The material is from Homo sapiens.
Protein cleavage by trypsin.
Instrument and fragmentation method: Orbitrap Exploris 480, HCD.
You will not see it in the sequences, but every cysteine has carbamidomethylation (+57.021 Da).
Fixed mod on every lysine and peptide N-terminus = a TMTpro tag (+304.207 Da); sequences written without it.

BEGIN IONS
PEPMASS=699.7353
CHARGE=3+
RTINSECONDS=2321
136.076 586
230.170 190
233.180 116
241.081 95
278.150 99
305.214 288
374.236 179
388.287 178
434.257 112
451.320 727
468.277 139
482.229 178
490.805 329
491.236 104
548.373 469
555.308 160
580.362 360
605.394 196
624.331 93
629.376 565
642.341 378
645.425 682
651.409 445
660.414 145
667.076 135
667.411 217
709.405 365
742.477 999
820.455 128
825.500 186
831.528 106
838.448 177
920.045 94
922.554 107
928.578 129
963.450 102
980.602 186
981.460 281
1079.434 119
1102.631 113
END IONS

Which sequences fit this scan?
1. EGGKPPT[+79.9663]PPPK: 0.99

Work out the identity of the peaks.
305.214 is tag ion | 434.257 is b1 | 451.320 is y1 | 490.805 is b4(2+) | 548.373 is y2 | 629.376 is b7-H3PO4(2+) | 645.425 is y3 | 667.076 is precursor-H3PO4(3+) | 667.411 is precursor-H3PO4(3+) M+1 | 742.477 is y4 | 980.602 is b4